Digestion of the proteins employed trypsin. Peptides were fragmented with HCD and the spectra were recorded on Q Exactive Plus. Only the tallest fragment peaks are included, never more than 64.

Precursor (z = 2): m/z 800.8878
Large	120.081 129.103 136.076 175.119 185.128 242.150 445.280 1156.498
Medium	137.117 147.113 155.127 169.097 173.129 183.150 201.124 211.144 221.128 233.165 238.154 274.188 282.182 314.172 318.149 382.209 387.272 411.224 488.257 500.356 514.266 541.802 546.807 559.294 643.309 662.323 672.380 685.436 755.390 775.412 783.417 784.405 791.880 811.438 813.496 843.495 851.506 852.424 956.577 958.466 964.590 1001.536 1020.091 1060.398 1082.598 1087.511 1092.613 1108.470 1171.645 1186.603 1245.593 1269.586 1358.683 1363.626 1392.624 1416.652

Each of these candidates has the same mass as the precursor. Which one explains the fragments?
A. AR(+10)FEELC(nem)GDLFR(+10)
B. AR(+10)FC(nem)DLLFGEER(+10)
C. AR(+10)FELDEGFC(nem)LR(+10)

A. b and y ions matched: 11 for A, 5 for B and 6 for C.

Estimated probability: 99%
Peak identities: 120.081: Imm-F, 185.128: y1, 221.128: b2-NH3, 238.154: b2, 445.280: y3, 514.266: b4, 643.309: b5, 791.880: precursor-H2O++, 958.466: y7, 1087.511: y8, 1156.498: b9, 1269.586: b10, 1363.626: y10, 1416.652: b11